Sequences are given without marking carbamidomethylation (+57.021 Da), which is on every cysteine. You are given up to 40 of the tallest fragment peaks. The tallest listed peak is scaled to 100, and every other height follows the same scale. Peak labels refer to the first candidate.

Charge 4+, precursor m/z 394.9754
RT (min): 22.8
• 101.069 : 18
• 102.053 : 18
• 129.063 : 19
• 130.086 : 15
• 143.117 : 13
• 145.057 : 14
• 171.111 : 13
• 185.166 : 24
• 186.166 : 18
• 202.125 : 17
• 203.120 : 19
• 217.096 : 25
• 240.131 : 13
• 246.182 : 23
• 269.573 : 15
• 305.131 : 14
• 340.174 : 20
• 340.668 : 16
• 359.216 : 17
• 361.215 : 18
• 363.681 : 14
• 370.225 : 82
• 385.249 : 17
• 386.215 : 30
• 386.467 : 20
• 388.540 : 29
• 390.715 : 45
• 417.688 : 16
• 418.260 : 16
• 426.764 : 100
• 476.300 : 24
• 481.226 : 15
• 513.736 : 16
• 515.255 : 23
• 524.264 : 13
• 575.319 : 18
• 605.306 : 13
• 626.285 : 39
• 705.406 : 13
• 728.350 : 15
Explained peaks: y2 +VK = 246.182, y7++ = 370.225, y8++ +L = 426.764, y9++ +V = 476.300, b6 = 626.285, y1-NH3 = 130.086, y7-H2O++ = 361.215, b6-NH3++ = 305.131, precursor-NH3++++ = 390.715, LG-CO internal = 143.117, LG internal = 171.111, Imm-Q = 101.069
Proposed sequence: TTHTGQVLGSLVHVK [high, 90%]
Calculated mass: 1575.8733 Da; Precursor mass error: -0.5 ppm; Share of listed intensity explained: 45%; Bond coverage: 4 of 14; Protein: Cocaine esterase (CES2, O00748); Residues the ladder does not order: T1-Q6, G9-H13, V14-K15

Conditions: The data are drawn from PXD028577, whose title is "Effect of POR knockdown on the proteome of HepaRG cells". The sample was prepared from Homo sapiens. Sample conditions: strain: HepaRG; material: differentiated HepaRG cells; genotype: vector control. The peptides result from digestion with trypsin. The mass spectrometer was 6550 iFunnel Q-TOF LC/MS.